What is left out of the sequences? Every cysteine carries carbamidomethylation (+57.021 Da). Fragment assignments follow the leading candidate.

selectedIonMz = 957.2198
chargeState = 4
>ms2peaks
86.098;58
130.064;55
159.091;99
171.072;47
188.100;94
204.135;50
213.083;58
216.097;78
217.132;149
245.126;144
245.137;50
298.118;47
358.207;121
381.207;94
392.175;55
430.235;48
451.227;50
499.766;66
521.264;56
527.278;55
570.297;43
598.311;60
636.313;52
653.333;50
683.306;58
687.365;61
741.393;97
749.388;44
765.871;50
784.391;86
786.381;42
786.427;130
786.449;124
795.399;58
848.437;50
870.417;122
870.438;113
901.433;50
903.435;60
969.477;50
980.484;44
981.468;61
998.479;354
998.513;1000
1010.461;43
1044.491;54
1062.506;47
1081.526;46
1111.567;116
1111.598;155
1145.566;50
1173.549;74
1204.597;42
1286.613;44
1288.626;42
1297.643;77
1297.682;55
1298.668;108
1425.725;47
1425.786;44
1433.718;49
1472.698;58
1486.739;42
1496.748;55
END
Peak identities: 204.135 y2; 430.235 y4; 687.365 y6; 786.449 y7; 998.513 y9; 499.766 y9^2; 1111.598 y10; 1297.682 y11; 1425.725 y12; 1496.748 y13; 216.097 b2; 188.100 a2; 451.227 int. HALE; 749.388 int. PFLYDL; 86.098 immonium L/I; 159.091 immonium W
Putative peptide: NTPFLYDLVMTHALEWPSLTAQWLPDVTRPEGK
Confidence: 90%
Other possibilities: n/a
Error: -19.2 ppm
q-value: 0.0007
Protein match: Histone-binding protein RBBP4 (RBBP4, Q09028)
Position in protein: 27-59
Order taken from the database: N1-T2, P3-T20, P25-D26, T28-R29, P30-E31, G32-K33

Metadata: Species: Homo sapiens. One-shot shotgun proteome profiling of a human induced pluripotent stem cell line without prefractionation, using a long monolithic silica C18 capillary column and a long gradient. Measurements were made in triplicate to build a customised protein database. Sample details: strain: 201B7 induced pluripotent stem cell line (passage 32); material: cell lysate tryptic digest. The enzyme used for digestion was trypsin. The instrument in this experiment was TripleTOF 5600.